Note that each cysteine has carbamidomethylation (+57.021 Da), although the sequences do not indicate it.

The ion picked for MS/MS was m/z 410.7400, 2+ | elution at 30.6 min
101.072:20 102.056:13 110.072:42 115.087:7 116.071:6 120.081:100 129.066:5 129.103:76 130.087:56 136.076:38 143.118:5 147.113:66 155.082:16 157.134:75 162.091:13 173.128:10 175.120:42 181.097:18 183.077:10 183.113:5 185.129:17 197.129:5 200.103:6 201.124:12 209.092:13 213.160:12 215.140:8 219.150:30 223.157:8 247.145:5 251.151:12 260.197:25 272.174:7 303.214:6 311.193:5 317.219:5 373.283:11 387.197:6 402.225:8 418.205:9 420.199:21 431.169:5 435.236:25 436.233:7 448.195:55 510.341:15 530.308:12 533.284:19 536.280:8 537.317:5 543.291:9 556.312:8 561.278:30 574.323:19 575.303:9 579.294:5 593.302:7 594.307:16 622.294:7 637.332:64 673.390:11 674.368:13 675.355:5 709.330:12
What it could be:
1. (-17.03)-QAQHLLK (low, 50%)
2. (-17.03)-QAQHILK (low, 45%)
Measured neutral mass: 819.465 Da
Ion assignments, assuming the first: y1-H2O (129.103); y1 (147.113); y1-NH3 (130.087); b4 (448.195); H immonium (110.072); b5 (561.278); y2 (260.197); a4 (420.199); Q immonium (101.072); a5 (533.284); a2 (155.082); y4 (510.341); b6 (674.368); y3 (373.283); b2 (183.077); precursor-NH3^2+ (402.225); y5-NH3^2+ (311.193); b4-NH3 (431.169)

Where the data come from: Proteins were cut into peptides with trypsin. MS2 spectra: HCD, acquired on Q Exactive.